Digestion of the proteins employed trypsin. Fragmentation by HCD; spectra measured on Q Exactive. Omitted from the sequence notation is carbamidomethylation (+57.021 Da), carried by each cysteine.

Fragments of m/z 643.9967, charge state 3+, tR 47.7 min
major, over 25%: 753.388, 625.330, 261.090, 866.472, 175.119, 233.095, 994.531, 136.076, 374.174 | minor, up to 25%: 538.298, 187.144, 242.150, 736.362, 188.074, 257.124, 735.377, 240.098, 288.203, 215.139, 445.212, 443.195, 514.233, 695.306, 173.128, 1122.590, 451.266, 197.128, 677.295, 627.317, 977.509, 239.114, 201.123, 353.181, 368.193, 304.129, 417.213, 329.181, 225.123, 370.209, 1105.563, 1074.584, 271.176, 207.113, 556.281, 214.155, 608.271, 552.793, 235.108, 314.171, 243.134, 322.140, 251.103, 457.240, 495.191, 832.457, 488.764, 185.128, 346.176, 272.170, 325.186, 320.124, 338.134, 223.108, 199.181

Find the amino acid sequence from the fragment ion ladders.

Converting the precursor at m/z 643.9967 (3+) to neutral mass gives 1928.968 Da.

From the C-terminus, the y series, with water plus one proton (19.018) as its origin:
y1 175.119: +156.101 = R
y2 288.203: +113.084 = L/I
y3 451.266: +163.063 = Y
y4 538.298: +87.032 = S
y5 625.330: +87.032 = S
y6 753.388: +128.058 = Q
y7 866.472: +113.084 = L/I
y8 994.531: +128.059 = Q
y9 1122.590: +128.059 = Q
Delta mass, final y ion to intact peptide (MH+): 807.39 = a gap, not read here

b ladder, starting at 1.007 for a proton, read from the N-terminus:
b2 261.090: +260.083 = possibly E + M (order not shown)
b3 374.174: +113.084 = L/I
b4 445.212: +71.038 = A
b5 608.271: +163.059 = Y
b6 695.306: +87.035 = S

Joining the ladders at b 695.306 and y 1122.590: 113.09 = L/I

Partial sequence: <gap 260.083>LAYSLQQLQSSYLR. Each L may be isoleucine.

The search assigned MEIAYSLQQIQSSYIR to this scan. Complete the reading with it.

ME weighs 260.083, for the gap of 260.083.
Its calculated mass is 1928.967 Da, and the precursor gives 1928.968.

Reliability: high
Annotated peaks:
  136.076 immonium Y
  173.128 internal SL-CO
  175.119 y1
  185.128 internal IA
  201.123 internal SL
  207.113 internal AY-CO
  214.155 internal LQ-CO
  215.139 internal EI-CO
  223.108 internal YS-CO
  225.123 internal EI-H2O
  233.095 a2
  235.108 internal AY
  242.150 internal LQ
  243.134 internal EI
  251.103 internal YS
  257.124 internal QQ
  261.090 b2
  271.176 y2-NH3
  288.203 y2
  304.129 internal AYS-H2O
  314.171 internal EIA
  320.124 internal SSY-H2O
  322.140 internal AYS
  329.181 internal SLQ
  338.134 internal SSY
  346.176 a3
  368.193 y6-H2O(2+)
  370.209 internal LQQ
  374.174 b3
  417.213 a4
  445.212 b4
  451.266 y3
  457.240 internal SLQQ
  488.764 y8-H2O(2+)
  538.298 y4
  552.793 y9-H2O(2+)
  608.271 b5
  625.330 y5
  677.295 b6-H2O
  695.306 b6
  735.377 y6-H2O
  736.362 y6-NH3
  753.388 y6
  866.472 y7
  977.509 y8-NH3
  994.531 y8
  1105.563 y9-NH3
  1122.590 y9